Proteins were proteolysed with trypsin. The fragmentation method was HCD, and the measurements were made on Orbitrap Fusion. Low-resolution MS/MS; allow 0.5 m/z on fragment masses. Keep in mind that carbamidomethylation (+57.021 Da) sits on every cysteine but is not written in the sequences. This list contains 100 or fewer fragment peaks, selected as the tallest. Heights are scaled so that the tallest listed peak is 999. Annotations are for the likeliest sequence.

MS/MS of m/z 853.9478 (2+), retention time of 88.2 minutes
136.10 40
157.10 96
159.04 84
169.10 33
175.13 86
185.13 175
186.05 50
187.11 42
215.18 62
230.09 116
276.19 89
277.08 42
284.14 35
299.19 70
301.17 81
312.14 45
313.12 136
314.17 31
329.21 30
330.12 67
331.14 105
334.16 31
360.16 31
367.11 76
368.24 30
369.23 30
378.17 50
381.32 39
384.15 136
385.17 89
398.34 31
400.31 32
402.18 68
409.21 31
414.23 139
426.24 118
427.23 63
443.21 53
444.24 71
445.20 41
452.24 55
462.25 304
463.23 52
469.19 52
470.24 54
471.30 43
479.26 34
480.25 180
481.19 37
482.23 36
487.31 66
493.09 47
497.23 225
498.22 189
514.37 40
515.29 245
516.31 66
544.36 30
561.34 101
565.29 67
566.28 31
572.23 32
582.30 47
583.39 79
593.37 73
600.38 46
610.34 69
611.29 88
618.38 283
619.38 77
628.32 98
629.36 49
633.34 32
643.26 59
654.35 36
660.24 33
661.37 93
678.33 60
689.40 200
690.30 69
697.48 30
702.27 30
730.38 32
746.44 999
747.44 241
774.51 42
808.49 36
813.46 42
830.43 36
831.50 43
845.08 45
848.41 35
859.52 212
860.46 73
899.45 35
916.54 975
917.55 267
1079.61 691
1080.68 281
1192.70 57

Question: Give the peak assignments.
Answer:
m/z 175.13: y1
m/z 276.19: y2
m/z 462.25: y3
m/z 561.34: y4
m/z 618.38: y5
m/z 689.40: y6
m/z 746.44: y7
m/z 859.52: y8
m/z 916.54: y9
m/z 1079.61: y10
m/z 1192.70: y11
m/z 185.13: b2
m/z 299.19: b3
m/z 414.23: b4
m/z 515.29: b5
m/z 628.32: b6
m/z 848.41: b8
m/z 444.24: y3-H2O
m/z 544.36: y4-NH3
m/z 497.23: b5-H2O
m/z 610.34: b6-H2O
m/z 611.29: b6-NH3
m/z 830.43: b8-H2O
m/z 831.50: b8-NH3
m/z 487.31: a5
m/z 157.10: y1-H2O or a2
m/z 136.10: immonium Y
m/z 159.04: immonium W
m/z 463.23: y3 isotope
m/z 516.31: b5 isotope
m/z 619.38: y5 isotope
m/z 629.36: b6 isotope
m/z 690.30: y6 isotope
m/z 747.44: y7 isotope
m/z 860.46: y8 isotope
m/z 917.55: y9 isotope
m/z 1080.68: y10 isotope

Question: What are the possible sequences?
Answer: IANDTLYGLGAGVWTR
Confidence: confident
Next best: nothing close